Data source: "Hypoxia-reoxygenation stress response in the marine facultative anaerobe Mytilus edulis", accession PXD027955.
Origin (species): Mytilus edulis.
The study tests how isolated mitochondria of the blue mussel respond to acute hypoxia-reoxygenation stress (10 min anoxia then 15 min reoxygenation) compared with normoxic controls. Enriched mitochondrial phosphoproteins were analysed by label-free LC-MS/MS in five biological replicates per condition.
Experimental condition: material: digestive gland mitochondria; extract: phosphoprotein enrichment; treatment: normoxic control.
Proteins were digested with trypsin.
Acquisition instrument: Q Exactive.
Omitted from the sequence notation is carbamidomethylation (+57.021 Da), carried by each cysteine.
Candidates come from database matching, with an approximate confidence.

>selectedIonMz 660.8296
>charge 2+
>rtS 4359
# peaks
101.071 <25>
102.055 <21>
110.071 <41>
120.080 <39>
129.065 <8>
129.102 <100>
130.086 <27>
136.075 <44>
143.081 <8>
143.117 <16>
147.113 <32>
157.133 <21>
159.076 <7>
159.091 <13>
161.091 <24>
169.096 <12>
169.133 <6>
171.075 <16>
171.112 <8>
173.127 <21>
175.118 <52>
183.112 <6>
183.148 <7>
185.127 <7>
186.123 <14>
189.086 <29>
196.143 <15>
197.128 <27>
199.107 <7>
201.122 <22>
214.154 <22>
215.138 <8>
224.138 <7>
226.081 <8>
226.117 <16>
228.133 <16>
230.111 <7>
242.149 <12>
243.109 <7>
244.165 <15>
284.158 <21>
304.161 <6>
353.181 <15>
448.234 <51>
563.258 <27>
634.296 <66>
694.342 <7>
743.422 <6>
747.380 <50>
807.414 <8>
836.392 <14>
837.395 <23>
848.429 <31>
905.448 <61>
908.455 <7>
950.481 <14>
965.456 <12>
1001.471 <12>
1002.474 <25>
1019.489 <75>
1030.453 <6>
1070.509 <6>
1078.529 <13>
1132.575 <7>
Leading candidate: TSLNGTLADCIR (99%)
Mods: only the fixed ones | Theoretical neutral mass: 1319.6503 Da | Share of listed intensity explained: 48% | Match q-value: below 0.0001 | Species: Mytilus edulis | Order not shown by the fragments: T1-S2, C10-I11
Marked peaks: {"internal LA-CO": 157.133, "internal GT": 159.076, "a_2": 161.091, "b_2-H2O": 171.075, "internal SL-CO": 173.127, "y_1": 175.118, "internal SL-H2O": 183.112, "internal LA": 185.127, "b_2": 189.086, "internal TL-H2O": 197.128, "internal SL": 201.122, "internal TL": 215.138, "internal LN": 228.133, "b_3-H2O": 284.158, "y_3": 448.234, "y_4": 563.258, "y_5": 634.296, "y_6": 747.380, "y_7": 848.429, "y_8": 905.448, "y_9-H2O": 1001.471, "y_9": 1019.489, "y_10": 1132.575}